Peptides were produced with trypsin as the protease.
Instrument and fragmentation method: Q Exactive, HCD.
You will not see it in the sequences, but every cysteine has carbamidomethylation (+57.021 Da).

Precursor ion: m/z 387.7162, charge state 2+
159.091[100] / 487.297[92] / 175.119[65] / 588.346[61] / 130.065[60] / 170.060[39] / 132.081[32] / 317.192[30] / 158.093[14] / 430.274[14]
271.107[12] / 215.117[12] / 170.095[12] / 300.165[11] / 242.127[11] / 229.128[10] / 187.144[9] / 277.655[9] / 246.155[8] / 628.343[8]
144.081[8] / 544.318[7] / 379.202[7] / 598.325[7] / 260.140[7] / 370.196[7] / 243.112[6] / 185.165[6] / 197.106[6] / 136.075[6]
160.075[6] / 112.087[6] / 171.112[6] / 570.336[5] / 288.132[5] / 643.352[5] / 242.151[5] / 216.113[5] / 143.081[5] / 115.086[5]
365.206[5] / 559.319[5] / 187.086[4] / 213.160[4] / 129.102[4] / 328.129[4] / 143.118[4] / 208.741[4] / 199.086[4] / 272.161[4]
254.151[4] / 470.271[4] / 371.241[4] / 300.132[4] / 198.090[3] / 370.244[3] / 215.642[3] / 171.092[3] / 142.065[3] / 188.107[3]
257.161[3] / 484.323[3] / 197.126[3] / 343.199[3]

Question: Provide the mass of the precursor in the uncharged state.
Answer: Neutral mass: 773.418 Da; formula: (m/z − 1.00728) × 2.

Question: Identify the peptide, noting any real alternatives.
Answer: WTGIAAR - confident

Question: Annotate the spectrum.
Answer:
112.087 → imm R-NH3
115.086 → AA-CO internal
143.081 → AA internal
143.118 → GI-CO internal
158.093 → y1-NH3
159.091 → imm W
171.112 → GI internal
175.119 → y1
215.642 → y4++
229.128 → y2-NH3
242.151 → GIA internal
246.155 → y2
254.151 → TGI-H2O internal
260.140 → a2
272.161 → TGI internal
288.132 → b2
300.165 → y3-NH3
317.192 → y3
343.199 → TGIA internal
379.202 → p-NH3++
430.274 → y4
470.271 → y5-NH3
487.297 → y5
570.336 → y6-H2O
588.346 → y6

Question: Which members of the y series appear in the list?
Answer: y1, y2, y3, y4, y5 and y6.